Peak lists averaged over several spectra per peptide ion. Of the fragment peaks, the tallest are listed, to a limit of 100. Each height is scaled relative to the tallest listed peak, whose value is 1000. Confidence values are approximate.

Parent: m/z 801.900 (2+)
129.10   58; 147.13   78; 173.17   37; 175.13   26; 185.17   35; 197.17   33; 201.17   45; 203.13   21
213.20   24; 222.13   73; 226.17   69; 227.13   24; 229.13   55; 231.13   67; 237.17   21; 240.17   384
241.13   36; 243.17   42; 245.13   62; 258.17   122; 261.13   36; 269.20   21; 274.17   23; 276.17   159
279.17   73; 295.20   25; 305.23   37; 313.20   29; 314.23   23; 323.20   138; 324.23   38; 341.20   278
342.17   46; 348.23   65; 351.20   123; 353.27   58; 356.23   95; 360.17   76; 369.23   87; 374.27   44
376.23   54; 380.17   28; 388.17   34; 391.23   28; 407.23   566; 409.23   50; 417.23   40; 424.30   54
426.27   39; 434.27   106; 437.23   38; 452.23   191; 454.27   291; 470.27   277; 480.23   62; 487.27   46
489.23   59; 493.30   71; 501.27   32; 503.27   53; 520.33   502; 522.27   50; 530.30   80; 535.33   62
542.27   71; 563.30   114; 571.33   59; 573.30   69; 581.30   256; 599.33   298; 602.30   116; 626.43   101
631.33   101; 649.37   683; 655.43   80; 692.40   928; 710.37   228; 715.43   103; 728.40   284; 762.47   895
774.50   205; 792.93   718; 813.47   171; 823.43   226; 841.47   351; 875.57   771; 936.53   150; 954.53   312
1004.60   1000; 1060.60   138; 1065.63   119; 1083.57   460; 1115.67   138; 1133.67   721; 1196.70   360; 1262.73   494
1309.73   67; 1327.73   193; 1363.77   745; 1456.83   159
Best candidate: Q[-17.0265]KTEEELLEIMEK (near certain)
PTMs: cyclisation to pyroglutamate on Q1 | Chemical formula: C69H115N15O26S | Protein's organism: Rattus norvegicus | Order not shown by the fragments: Q1-K2
Peak assignments: 129.10 is y1-18, 147.13 is y1, 222.13 is b2-18, 240.17 is b2, 258.17 is y2-18, 276.17 is y2, 313.20 is a3, 323.20 is b3-18, 341.20 is b3, 407.23 is y3, 452.23 is b4-18, 470.27 is b4, 503.27 is y4-17, 520.33 is y4, 571.33 is a5, 581.30 is b5-18, 599.33 is b5, 631.33 is y5-18, 649.37 is y5, 710.37 is b6-18, 728.40 is b6, 762.47 is y6, 792.93 is precursor-18(2+), 813.47 is a7, 823.43 is b7-18, 841.47 is b7, 875.57 is y7, 936.53 is b8-18, 954.53 is b8, 1004.60 is y8, 1065.63 is b9-18, 1083.57 is b9, 1115.67 is y9-18, 1133.67 is y9, 1196.70 is b10, 1262.73 is y10, 1309.73 is b11-18, 1327.73 is b11, 1363.77 is y11, 1456.83 is b12

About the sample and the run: Derived from Rattus norvegicus. Fragmentation type: CID. Fragments were measured at unit resolution, so match them within 0.5 m/z.